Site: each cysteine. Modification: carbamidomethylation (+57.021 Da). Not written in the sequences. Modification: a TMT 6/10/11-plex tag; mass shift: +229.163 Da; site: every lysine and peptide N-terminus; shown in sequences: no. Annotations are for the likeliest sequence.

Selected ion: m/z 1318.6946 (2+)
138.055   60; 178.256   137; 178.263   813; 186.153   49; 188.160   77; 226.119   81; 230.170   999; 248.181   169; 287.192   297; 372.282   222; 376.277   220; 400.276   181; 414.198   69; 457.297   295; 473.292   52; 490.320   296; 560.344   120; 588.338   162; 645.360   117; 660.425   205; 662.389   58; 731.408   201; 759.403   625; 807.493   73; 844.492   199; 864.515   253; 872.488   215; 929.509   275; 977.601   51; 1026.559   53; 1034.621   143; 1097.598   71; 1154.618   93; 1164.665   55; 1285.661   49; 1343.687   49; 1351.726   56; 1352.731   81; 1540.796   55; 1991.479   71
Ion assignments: {"y1+": 376.28, "y2+": 490.32, "y4+": 660.43, "y5+": 807.49, "y6+": 864.52, "y7+": 977.60, "y8+": 1034.62, "y11+": 1351.73, "b1+": 287.19, "b2+": 400.28, "b3+": 457.30, "b4+": 588.34, "b5+": 645.36, "b6+": 759.40, "b7+": 872.49, "b8+": 929.51, "b9+": 1026.56, "b10+": 1097.60, "b11+": 1154.62, "b12+": 1285.66, "y2-NH3+": 473.29, "a2+": 372.28, "a4+": 560.34, "a6+": 731.41, "a7+": 844.49, "int. GPA": 226.12, "intact tag": 230.17, "y11+ iso1": 1352.73}
Rank 1: GIGMGNLGPAGMGMEGIGFGINK 0.99
Theoretical neutral mass: 2635.3690 Da | Intensity explained: 77% | Bond coverage: 19 of 22 | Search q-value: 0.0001 | Precursor neutral mass: 2635.375 Da

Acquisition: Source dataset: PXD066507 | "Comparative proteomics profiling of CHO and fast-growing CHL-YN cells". Biological source: Cricetulus griseus. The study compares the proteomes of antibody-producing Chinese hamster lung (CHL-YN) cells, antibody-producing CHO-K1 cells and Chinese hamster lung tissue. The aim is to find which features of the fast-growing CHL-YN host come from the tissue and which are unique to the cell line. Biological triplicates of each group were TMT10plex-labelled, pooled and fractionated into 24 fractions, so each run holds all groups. Experimental condition: tmt channels: CHO-K1-IgG cells, CHL-YN-IgG cells, lung tissue (triplicates); fraction: 24. Protein digestion was performed with trypsin. MS/MS on Orbitrap Fusion Lumos, fragmentation by HCD.